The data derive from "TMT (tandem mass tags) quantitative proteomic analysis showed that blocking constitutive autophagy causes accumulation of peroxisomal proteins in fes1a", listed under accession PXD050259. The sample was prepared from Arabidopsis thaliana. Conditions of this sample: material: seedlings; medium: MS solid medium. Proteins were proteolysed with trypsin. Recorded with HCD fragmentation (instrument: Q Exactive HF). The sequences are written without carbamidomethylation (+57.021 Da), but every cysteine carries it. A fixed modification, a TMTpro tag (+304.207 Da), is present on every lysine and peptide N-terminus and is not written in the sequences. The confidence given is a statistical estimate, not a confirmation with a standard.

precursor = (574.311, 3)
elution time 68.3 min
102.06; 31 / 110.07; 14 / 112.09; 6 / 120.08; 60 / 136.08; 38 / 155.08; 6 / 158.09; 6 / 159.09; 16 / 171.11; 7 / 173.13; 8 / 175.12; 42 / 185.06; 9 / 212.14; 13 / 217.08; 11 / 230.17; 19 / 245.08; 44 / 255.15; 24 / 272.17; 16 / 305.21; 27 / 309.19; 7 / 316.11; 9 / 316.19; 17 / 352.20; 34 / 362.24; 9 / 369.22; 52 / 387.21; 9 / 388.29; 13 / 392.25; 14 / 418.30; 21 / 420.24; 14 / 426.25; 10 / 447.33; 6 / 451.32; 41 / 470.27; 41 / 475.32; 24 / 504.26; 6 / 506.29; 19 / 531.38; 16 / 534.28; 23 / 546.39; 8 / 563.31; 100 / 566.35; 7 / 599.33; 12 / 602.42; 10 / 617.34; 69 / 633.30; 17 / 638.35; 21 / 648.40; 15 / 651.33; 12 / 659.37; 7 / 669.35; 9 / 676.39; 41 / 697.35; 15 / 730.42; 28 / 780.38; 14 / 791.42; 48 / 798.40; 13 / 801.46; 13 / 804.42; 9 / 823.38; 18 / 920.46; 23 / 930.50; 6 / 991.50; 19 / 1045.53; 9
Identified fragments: 175.12 [y1 +R]; 272.17 [y2 +P]; 369.22 [y3 +P]; 470.27 [y4 +T]; 617.34 [y5 +F]; 730.42 [y6 +L]; 801.46 [y7 +A]; 930.50 [y8 +E]; 1045.53 [y9 +D]; 392.25 [b1 +S]; 506.29 [b2 +N]; 563.31 [b3 +G]; 676.39 [b4 +I]; 791.42 [b5 +D]; 920.46 [b6 +E]; 991.50 [b7 +A]; 158.09 [y1-NH3]; 255.15 [y2-NH3]; 352.20 [y3-NH3]; 599.33 [y5-H2O]; 659.37 [b4-NH3]; 648.40 [a4]; 171.11 [internal-GI]; 217.08 [internal-DE-CO]; 245.08 [internal-DE]; 316.11 [internal-DEA]; 102.06 [imm. E]; 112.09 [imm. R-NH3]; 120.08 [imm. F]; 305.21 [intact tag]
Matches:
1. SNGIDEALFTPPR: 99%
Theoretical neutral mass: 1719.9116 Da
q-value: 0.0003
Source protein: 12-oxophytodienoate reductase 1 (OPR1, Q8LAH7)
Position in protein: 139-151
Taxon: Arabidopsis thaliana
Observed mass: 1719.911 Da
Order taken from the database: none